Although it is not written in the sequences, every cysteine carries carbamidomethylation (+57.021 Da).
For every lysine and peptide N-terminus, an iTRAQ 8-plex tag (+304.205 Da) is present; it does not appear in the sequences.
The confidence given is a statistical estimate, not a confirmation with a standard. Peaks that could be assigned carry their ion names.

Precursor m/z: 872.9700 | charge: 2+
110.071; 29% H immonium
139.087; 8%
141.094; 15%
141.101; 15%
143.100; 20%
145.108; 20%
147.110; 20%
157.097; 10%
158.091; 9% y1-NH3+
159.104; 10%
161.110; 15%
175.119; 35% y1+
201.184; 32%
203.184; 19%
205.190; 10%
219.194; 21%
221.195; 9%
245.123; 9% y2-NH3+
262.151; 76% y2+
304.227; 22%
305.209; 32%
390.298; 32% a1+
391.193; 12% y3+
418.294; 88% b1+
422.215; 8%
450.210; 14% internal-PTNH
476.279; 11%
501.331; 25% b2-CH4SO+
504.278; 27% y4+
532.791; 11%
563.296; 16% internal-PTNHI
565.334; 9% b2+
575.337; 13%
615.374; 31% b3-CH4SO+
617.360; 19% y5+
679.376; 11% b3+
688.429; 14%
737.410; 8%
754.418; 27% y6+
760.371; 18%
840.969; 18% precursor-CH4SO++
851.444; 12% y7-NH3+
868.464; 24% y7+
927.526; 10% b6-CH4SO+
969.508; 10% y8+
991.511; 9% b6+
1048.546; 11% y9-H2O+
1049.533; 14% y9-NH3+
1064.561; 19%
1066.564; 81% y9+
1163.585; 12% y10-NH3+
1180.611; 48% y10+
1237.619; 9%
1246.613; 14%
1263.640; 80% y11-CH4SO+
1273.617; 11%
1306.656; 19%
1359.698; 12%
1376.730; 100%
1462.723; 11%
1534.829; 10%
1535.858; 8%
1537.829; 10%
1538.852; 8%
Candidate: LM[Oxidation]NPTNHILESR
Est. probability: 99%
Modified residues: oxidation on M2
Chemical formula: C67[13C]7H125N22[15N]O23S
Theoretical neutral mass: 1743.9245 Da
Mass error: +0.6 ppm
Share of listed intensity explained: 57%
Backbone bonds with an ion: 11 of 11
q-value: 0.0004
Organism: Phaeodactylum tricornutum
Order taken from the database: none

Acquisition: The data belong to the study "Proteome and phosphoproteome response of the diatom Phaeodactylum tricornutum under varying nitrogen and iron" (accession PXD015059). Sample source (organism): Phaeodactylum tricornutum. Sample details: material: cells. Peptides were generated by digestion with trypsin. Instrument of acquisition: LTQ Orbitrap Velos.